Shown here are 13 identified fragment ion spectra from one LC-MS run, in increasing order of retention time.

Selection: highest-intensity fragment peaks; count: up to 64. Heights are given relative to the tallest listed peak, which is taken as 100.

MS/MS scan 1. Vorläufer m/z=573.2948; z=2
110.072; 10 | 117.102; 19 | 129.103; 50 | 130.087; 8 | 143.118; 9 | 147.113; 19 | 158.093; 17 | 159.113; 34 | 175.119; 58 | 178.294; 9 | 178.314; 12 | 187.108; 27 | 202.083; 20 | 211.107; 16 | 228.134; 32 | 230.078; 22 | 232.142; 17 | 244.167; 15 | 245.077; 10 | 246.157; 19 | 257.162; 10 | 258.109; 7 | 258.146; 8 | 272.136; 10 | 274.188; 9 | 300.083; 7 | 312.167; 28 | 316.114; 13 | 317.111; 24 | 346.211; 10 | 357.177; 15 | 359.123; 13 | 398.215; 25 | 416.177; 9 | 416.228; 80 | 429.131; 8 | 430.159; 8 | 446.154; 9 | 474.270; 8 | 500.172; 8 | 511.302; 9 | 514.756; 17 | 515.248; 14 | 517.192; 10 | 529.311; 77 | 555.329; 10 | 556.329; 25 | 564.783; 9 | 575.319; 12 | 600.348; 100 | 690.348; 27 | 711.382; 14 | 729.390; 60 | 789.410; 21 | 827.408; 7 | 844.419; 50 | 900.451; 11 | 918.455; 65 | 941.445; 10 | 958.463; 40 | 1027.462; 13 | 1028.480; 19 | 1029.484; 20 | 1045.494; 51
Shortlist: {"VQEVDTQAQK": 0.99}
Error: +2.3 ppm
Matched intensity: 27%
Backbone bonds with an ion: 7 of 9
Precursor neutral mass: 1144.575 Da
Residues whose order the peaks leave open: V1-Q2, A8-Q9
Ions assigned:
- y_1, 147.11
- y_3, 346.21
- y_4, 474.27
- y_5, 575.32
- y_6, 690.35
- y_7, 789.41
- y_8, 918.46
- b_2, 228.13
- b_3, 357.18
- y_1-18, 129.10
- y_1-17, 130.09
- y_2-18, 257.16
- y_2-17, 258.15
- y_8-18, 900.45
- y_9-17, 1029.48
- y_9-18(2+), 514.76
- y_9-17(2+), 515.25
- b_2-17, 211.11
- prec-17(2+), 564.78
- internal DTQA, 416.18

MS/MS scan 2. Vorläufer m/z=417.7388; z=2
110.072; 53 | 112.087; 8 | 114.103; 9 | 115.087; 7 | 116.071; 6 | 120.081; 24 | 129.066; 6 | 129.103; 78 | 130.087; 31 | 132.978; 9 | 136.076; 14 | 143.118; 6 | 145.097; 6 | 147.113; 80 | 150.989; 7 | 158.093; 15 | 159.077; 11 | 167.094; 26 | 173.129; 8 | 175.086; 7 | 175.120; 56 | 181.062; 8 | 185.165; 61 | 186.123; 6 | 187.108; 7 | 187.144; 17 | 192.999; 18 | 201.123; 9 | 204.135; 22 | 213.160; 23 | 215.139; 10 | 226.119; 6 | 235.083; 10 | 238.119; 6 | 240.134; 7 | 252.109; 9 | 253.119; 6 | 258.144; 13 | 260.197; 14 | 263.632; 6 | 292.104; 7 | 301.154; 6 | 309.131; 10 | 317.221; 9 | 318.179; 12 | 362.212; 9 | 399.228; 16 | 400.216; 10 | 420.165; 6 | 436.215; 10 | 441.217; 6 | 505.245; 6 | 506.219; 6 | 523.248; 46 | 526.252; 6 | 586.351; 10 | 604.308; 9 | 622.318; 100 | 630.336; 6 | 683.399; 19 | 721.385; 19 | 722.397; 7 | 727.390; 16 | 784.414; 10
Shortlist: {"IVVSSSSR": 0.99}
Error: +2.8 ppm
Matched intensity: 33%
Backbone bonds with an ion: 5 of 7
Precursor neutral mass: 833.463 Da
Residues whose order the peaks leave open: none
Ions assigned:
- y_1, 175.12
- y_4, 436.22
- y_5, 523.25
- y_6, 622.32
- y_7, 721.39
- b_2, 213.16
- y_1-17, 158.09
- y_5-17, 506.22
- y_5-18(2+), 253.12
- y_6-18, 604.31
- a_2, 185.17
- immonium R-17, 112.09

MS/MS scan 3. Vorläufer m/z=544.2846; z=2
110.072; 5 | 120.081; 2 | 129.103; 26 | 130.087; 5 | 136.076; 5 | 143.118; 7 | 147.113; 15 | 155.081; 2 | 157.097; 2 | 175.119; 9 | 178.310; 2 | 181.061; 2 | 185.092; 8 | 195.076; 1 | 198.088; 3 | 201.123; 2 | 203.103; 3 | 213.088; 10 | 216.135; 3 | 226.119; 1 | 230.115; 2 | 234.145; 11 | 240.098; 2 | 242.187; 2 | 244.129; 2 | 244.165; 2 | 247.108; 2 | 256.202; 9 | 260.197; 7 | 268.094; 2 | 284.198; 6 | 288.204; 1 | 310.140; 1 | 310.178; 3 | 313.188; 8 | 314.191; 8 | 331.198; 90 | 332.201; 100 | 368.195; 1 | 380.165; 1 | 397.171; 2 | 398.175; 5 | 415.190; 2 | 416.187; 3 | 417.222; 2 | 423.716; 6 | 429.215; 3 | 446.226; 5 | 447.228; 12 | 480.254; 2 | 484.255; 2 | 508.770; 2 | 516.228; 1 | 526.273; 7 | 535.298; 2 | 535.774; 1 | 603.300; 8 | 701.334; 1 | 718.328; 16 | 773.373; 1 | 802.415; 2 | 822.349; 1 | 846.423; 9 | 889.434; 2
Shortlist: {"AGIKDWQNR": 0.90}
Error: -2.2 ppm
Matched intensity: 12%
Backbone bonds with an ion: 7 of 8
Precursor neutral mass: 1086.555 Da
Residues whose order the peaks leave open: Q7-N8
Ions assigned:
- y_1, 175.12
- y_3, 417.22
- y_4, 603.30
- y_5, 718.33
- y_6, 846.42
- y_6(2+), 423.72
- y_7(2+), 480.25
- y_8(2+), 508.77
- prec-17(2+), 535.77

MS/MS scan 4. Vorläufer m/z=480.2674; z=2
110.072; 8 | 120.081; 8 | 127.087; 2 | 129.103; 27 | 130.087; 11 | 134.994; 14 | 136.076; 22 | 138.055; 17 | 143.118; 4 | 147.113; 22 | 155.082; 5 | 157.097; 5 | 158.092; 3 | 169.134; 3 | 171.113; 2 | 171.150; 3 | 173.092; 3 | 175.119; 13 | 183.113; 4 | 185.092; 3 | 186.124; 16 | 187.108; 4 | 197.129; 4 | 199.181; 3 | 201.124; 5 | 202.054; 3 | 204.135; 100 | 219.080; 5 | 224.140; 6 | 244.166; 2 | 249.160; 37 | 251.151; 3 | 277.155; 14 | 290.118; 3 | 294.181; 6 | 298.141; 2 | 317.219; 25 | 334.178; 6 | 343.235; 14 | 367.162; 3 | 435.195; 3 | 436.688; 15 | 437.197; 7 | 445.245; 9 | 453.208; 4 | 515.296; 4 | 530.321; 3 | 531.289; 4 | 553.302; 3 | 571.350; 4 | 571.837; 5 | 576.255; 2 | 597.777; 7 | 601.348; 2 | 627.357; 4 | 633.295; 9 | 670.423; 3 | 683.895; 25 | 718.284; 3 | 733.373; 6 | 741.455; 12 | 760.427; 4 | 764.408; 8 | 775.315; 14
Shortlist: {"AM[+15.9949]AVLDPVK": 0.90}
Error: +4.7 ppm
Matched intensity: 17%
Backbone bonds with an ion: 5 of 8
Precursor neutral mass: 958.520 Da
Residues whose order the peaks leave open: A1-M2, L5-D6, P7-V8
Ions assigned:
- y_1, 147.11
- y_3, 343.24
- y_5, 571.35
- y_7, 741.46
- b_2, 219.08
- b_3, 290.12
- y_1-18, 129.10
- y_1-17, 130.09
- b_2-64, 155.08
- b_6-64, 553.30

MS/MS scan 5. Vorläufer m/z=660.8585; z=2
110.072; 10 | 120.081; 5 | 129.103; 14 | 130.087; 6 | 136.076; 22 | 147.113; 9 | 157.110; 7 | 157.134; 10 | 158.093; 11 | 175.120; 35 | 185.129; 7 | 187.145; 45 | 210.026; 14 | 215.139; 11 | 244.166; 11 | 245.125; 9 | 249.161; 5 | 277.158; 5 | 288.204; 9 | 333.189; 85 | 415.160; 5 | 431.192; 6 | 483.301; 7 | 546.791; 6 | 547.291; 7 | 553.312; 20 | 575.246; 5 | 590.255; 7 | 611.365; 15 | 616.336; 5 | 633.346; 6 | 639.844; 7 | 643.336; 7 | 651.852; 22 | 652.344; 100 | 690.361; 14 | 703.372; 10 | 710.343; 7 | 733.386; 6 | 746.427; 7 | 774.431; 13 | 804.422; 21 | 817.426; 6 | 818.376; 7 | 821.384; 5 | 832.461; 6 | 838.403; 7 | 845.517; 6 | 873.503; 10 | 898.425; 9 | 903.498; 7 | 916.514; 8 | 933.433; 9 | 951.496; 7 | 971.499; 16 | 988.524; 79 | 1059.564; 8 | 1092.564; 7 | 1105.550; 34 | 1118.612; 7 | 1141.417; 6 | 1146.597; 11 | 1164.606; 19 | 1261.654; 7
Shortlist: {"RGGVIQYVDASR": 0.99}
Error: +5.9 ppm
Matched intensity: 56%
Backbone bonds with an ion: 9 of 11
Precursor neutral mass: 1319.702 Da
Residues whose order the peaks leave open: G2-V4
Ions assigned:
- y_1, 175.12
- y_3, 333.19
- y_5, 547.29
- y_6, 710.34
- y_7, 838.40
- y_8, 951.50
- y_11, 1164.61
- b_5, 483.30
- b_6, 611.37
- b_7, 774.43
- b_8, 873.50
- b_9, 988.52
- b_10, 1059.56
- b_11, 1146.60
- y_1-18, 157.11
- y_1-17, 158.09
- y_2-17, 245.13
- y_4-17, 431.19
- y_7-17, 821.38
- b_9-17, 971.50
- prec-18(2+), 651.85
- prec-17(2+), 652.34
- immonium Y, 136.08

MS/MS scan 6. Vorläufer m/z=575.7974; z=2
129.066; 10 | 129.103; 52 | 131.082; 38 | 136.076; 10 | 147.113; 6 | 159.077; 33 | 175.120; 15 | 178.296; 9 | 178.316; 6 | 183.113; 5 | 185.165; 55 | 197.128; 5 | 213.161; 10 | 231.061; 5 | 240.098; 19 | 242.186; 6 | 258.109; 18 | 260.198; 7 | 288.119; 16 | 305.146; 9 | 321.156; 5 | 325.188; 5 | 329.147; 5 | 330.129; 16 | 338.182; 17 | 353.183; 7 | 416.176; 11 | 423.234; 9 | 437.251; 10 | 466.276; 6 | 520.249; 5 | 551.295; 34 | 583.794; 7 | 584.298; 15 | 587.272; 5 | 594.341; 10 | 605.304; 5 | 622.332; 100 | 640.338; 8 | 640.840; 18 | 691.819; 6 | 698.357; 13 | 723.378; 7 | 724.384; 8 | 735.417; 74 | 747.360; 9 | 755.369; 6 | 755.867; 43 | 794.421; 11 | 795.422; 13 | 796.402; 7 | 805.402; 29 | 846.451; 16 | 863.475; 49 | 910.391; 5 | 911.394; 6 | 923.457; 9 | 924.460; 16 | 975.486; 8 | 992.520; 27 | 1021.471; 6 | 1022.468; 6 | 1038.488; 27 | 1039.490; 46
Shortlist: {"SAEQLANVYR": 0.99}
Error: +2.1 ppm
Matched intensity: 47%
Backbone bonds with an ion: 8 of 9
Precursor neutral mass: 1149.580 Da
Residues whose order the peaks leave open: S1-A2
Ions assigned:
- y_1, 175.12
- y_2, 338.18
- y_3, 437.25
- y_4, 551.30
- y_5, 622.33
- y_6, 735.42
- y_7, 863.48
- y_8, 992.52
- b_2, 159.08
- b_3, 288.12
- b_4, 416.18
- y_2-17, 321.16
- y_5-17, 605.30
- y_7-17, 846.45
- y_8-17, 975.49
- a_2, 131.08
- internal EQ-18, 240.10
- internal EQ, 258.11
- internal AEQ, 329.15
- immonium Y, 136.08

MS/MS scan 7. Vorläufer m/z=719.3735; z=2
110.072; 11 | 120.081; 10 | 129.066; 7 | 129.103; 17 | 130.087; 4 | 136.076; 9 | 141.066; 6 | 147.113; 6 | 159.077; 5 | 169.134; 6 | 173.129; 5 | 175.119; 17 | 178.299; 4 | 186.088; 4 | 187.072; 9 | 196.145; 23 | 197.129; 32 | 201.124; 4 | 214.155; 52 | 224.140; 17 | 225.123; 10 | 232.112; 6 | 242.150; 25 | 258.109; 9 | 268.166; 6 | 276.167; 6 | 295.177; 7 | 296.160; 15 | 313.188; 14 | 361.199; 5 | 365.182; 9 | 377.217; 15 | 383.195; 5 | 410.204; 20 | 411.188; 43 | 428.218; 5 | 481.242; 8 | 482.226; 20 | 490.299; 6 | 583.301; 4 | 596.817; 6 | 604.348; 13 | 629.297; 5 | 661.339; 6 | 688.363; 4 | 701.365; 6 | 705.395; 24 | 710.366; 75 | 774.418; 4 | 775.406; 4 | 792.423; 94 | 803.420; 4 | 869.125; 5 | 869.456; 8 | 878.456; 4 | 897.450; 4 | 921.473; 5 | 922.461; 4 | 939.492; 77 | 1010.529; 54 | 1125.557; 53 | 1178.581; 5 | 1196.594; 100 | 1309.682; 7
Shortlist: {"QLADAFSTNITTR": 0.99}
Error: +4.5 ppm
Matched intensity: 79%
Backbone bonds with an ion: 12 of 12
Precursor neutral mass: 1436.732 Da
Residues whose order the peaks leave open: none
Ions assigned:
- y_1, 175.12
- y_2, 276.17
- y_3, 377.22
- y_4, 490.30
- y_5, 604.35
- y_6, 705.40
- y_7, 792.42
- y_8, 939.49
- y_9, 1010.53
- y_10, 1125.56
- y_11, 1196.59
- y_12, 1309.68
- b_2, 242.15
- b_3, 313.19
- b_4, 428.22
- y_6-17, 688.36
- y_7-18, 774.42
- y_8-18, 921.47
- y_8-17, 922.46
- y_11-18, 1178.58
- b_2-18, 224.14
- b_2-17, 225.12
- b_3-18, 295.18
- b_3-17, 296.16
- b_4-18, 410.20
- b_4-17, 411.19
- b_5-18, 481.24
- b_5-17, 482.23
- b_6-17, 629.30
- a_2, 214.16
- prec-18(2+), 710.37
- internal AD-28, 159.08
- internal AD, 187.07
- internal ADA, 258.11
- immonium F, 120.08

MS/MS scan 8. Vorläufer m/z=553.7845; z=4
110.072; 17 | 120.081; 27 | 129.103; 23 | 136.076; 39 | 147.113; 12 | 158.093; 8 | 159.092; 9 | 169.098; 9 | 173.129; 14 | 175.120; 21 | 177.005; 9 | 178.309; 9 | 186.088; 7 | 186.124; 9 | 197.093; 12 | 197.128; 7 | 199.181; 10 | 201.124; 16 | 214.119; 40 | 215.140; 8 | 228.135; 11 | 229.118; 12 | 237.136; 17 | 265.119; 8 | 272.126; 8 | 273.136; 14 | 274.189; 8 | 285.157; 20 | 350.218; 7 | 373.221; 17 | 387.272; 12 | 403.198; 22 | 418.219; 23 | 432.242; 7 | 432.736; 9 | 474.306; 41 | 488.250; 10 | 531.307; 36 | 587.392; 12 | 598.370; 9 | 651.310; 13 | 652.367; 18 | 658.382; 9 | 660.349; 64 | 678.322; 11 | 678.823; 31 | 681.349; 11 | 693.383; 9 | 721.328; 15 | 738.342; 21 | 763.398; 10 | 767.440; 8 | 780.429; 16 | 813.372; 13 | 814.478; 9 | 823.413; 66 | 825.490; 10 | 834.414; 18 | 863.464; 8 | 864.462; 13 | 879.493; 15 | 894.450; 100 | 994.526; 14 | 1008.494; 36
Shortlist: {"VHLSSYFSHHTAEELSLVR": 0.99}
Error: +0.7 ppm
Matched intensity: 23%
Backbone bonds with an ion: 9 of 18
Precursor neutral mass: 2211.109 Da
Residues whose order the peaks leave open: V1-H2, S4-Y6, S8-E14
Ions assigned:
- y_1, 175.12
- y_2, 274.19
- y_3, 387.27
- y_4, 474.31
- y_5, 587.39
- y_13(2+), 763.40
- b_2, 237.14
- b_3, 350.22
- b_7, 834.41
- b_14(2+), 813.37
- y_1-17, 158.09
- y_12-17(2+), 681.35
- immonium H, 110.07
- immonium F, 120.08
- immonium Y, 136.08

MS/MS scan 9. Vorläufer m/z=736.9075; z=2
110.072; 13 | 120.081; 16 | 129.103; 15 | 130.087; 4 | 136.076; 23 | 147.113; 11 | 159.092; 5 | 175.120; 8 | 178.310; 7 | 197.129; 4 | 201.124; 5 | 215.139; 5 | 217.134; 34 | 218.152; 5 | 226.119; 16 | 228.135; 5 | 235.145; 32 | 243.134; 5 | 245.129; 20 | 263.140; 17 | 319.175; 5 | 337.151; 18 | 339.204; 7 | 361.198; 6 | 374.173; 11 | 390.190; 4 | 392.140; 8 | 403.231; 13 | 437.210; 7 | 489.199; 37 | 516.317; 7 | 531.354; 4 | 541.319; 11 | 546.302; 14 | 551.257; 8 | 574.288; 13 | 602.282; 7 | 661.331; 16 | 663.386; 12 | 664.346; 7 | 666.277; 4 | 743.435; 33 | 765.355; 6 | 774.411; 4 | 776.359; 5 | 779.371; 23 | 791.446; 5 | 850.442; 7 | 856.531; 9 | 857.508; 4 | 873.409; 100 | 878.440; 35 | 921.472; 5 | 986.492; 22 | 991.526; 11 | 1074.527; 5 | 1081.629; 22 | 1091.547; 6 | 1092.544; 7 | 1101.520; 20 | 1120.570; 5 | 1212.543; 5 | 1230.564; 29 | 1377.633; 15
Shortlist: {"YVEPQLPDVATLK": 0.90}
Error: +5.6 ppm
Matched intensity: 25%
Backbone bonds with an ion: 5 of 12
Precursor neutral mass: 1471.800 Da
Residues whose order the peaks leave open: Y1-V2, P4-L6, P7-D8, V9-L12
Ions assigned:
- y_1, 147.11
- y_5, 531.35
- y_7, 743.44
- y_10, 1081.63
- y_10(2+), 541.32
- b_2, 263.14
- y_1-18, 129.10
- y_1-17, 130.09
- b_2-18, 245.13
- b_3-18, 374.17
- a_2, 235.15
- internal PQL, 339.20
- immonium Y, 136.08
Probably co-isolated: LGEHNIDVLEGNEQFINAAK/3 at m/z 737.71, with y_2 218.15, y_4 403.23, y_5 516.32, b_5 551.26, y_6 663.39, b_6 664.35, b_7 779.37, y_7 791.45, b_8 878.44, b_9 991.53, y_10 1091.55, b_10 1120.57

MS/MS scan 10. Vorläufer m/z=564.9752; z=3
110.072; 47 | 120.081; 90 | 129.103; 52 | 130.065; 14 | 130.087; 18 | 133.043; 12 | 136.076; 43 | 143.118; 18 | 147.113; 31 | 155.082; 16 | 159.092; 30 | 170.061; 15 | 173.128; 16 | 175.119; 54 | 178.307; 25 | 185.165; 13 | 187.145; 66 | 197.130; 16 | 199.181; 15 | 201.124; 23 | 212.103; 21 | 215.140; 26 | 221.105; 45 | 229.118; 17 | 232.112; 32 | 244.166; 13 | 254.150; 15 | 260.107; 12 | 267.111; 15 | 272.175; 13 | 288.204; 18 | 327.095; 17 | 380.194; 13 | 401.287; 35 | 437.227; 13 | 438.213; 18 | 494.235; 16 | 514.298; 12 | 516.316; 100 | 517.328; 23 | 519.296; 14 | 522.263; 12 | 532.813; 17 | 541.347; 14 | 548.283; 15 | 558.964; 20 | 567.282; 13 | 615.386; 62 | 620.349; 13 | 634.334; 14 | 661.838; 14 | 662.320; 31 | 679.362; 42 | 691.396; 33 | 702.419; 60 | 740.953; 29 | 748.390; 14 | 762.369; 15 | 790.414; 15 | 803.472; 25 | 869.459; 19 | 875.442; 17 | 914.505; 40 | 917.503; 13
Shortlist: {"WLHELPNTSVDILR": 0.99}
Error: +2.5 ppm
Matched intensity: 33%
Backbone bonds with an ion: 10 of 13
Precursor neutral mass: 1691.904 Da
Residues whose order the peaks leave open: W1-H3, E4-L5
Ions assigned:
- y_1, 175.12
- y_2, 288.20
- y_3, 401.29
- y_4, 516.32
- y_5, 615.39
- y_6, 702.42
- y_7, 803.47
- y_8, 917.50
- b_3, 437.23
- b_5, 679.36
- a_2, 272.18
- prec-18(3+), 558.96
- internal LHE, 380.19
- immonium H, 110.07
- immonium W, 159.09

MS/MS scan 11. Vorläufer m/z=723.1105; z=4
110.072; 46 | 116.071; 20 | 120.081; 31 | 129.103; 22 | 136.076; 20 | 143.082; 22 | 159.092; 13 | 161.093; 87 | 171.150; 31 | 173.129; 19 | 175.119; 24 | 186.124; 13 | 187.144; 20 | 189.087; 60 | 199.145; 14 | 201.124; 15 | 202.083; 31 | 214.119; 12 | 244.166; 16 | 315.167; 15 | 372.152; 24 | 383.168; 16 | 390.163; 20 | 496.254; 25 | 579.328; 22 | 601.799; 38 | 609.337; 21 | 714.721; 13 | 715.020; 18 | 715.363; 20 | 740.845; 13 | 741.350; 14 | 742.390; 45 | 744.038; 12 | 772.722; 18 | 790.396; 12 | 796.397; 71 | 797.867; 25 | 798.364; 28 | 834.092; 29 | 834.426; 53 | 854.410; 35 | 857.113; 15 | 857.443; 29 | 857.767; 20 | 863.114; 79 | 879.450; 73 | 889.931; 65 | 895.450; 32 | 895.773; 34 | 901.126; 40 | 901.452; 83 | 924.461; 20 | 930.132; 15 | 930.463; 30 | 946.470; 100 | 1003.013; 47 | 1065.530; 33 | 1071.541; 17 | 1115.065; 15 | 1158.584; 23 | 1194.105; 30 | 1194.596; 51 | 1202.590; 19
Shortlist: {"TSNSIASSHILALNYDHWHYSFVAR": 0.99}
Error: +4.7 ppm
Matched intensity: 71%
Backbone bonds with an ion: 20 of 24
Precursor neutral mass: 2888.413 Da
Residues whose order the peaks leave open: Y15-D16, S21-A24
Ions assigned:
- y_1, 175.12
- y_5, 579.33
- y_6, 742.39
- y_7, 879.45
- y_8, 1065.53
- y_9, 1202.59
- y_9(2+), 601.80
- y_11(2+), 740.85
- y_12(2+), 797.87
- y_13(2+), 854.41
- y_14(2+), 889.93
- y_15(2+), 946.47
- y_16(2+), 1003.01
- y_17(2+), 1071.54
- y_18(2+), 1115.07
- y_19(2+), 1158.58
- y_19(3+), 772.72
- y_20(2+), 1194.11
- y_20(3+), 796.40
- y_21(3+), 834.09
- y_22(3+), 863.11
- y_23(3+), 901.13
- y_24(3+), 930.13
- b_2, 189.09
- b_4, 390.16
- b_4-18, 372.15
- a_2, 161.09
- internal SI-28, 173.13
- internal SI, 201.12
- internal SN, 202.08
- internal NSI, 315.17
- internal ASSH, 383.17
- immonium H, 110.07
- immonium F, 120.08
- immonium Y, 136.08
- immonium W, 159.09
- y_11(2+) 13C, 741.35
- y_12(2+) 13C, 798.36
- y_21(3+) 13C, 834.43
- y_24(3+) 13C, 930.46

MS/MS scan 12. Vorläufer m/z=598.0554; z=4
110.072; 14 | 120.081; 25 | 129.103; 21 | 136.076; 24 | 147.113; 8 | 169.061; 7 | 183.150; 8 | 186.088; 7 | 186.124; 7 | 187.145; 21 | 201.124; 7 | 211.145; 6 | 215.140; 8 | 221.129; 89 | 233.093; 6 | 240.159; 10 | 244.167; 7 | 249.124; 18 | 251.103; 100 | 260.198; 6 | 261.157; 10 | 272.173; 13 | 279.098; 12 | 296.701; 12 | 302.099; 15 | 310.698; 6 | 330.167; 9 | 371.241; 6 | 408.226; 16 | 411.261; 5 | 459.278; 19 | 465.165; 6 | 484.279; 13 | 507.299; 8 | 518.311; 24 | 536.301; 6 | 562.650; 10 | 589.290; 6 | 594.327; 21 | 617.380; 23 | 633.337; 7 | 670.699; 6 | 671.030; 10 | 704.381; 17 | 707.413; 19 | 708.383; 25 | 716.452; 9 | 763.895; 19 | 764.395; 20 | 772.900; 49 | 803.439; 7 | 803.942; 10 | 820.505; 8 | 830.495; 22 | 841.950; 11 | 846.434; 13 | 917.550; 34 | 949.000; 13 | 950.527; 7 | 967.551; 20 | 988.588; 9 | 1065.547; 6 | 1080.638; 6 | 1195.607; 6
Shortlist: {"DYTLDVHDEQGKAPLLSVFGGK": 0.99}
Error: -1.5 ppm
Matched intensity: 43%
Backbone bonds with an ion: 13 of 21
Precursor neutral mass: 2388.192 Da
Residues whose order the peaks leave open: D1-Y2, D5-V6, H7-K12
Ions assigned:
- y_1, 147.11
- y_3, 261.16
- y_4, 408.23
- y_5, 507.30
- y_6, 594.33
- y_7, 707.41
- y_8, 820.51
- y_9, 917.55
- y_9(2+), 459.28
- y_10, 988.59
- y_16(2+), 841.95
- y_18(2+), 949.00
- y_19(3+), 670.70
- y_20(3+), 704.38
- b_2, 279.10
- y_1-18, 129.10
- y_2-18, 186.12
- a_2, 251.10
- internal TLD, 330.17
- internal PLLS, 411.26
- immonium H, 110.07
- immonium F, 120.08
- immonium Y, 136.08
- y_19(3+) 13C, 671.03

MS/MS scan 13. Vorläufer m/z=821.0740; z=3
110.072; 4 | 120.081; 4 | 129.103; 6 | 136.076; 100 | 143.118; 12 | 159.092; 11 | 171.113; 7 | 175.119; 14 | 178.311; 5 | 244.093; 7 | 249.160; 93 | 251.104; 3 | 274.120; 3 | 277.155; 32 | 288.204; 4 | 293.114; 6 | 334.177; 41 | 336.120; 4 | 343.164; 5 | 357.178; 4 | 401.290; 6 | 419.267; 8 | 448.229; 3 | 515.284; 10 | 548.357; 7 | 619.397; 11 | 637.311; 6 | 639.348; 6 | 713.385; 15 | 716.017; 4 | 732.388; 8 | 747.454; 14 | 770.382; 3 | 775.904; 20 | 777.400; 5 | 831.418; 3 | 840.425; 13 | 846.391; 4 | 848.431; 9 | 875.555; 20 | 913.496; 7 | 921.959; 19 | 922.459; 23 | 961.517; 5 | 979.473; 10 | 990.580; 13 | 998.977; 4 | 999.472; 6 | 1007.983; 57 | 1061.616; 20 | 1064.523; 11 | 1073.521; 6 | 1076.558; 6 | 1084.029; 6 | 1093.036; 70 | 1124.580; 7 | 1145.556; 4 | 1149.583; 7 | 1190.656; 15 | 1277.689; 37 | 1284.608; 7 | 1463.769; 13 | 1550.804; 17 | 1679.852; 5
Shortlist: {"YLGLGDYESWSEADKQAFLIR": 0.99}
Error: +1.6 ppm
Matched intensity: 85%
Backbone bonds with an ion: 20 of 20
Precursor neutral mass: 2460.200 Da
Residues whose order the peaks leave open: none
Ions assigned:
- y_1, 175.12
- y_2, 288.20
- y_3, 401.29
- y_4, 548.36
- y_5, 619.40
- y_6, 747.45
- y_7, 875.56
- y_8, 990.58
- y_9, 1061.62
- y_10, 1190.66
- y_11, 1277.69
- y_11(2+), 639.35
- y_12, 1463.77
- y_12(2+), 732.39
- y_13, 1550.80
- y_13(2+), 775.90
- y_14, 1679.85
- y_14(2+), 840.43
- y_15(2+), 921.96
- y_16(2+), 979.47
- y_17(2+), 1007.98
- y_18(2+), 1064.52
- y_19(2+), 1093.04
- y_20(2+), 1149.58
- b_2, 277.16
- b_3, 334.18
- y_14-18(2+), 831.42
- y_17-18(2+), 998.98
- y_17-17(2+), 999.47
- y_19-18(2+), 1084.03
- a_2, 249.16
- internal LG-28, 143.12
- internal LG, 171.11
- internal SW, 274.12
- internal YE, 293.11
- internal GDY, 336.12
- internal GLGD, 343.16
- immonium F, 120.08
- immonium Y, 136.08
- immonium W, 159.09
- y_15(2+) 13C, 922.46

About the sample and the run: Protease for the digest: trypsin. The fragmentation method was HCD, and the measurements were made on Orbitrap Fusion Lumos.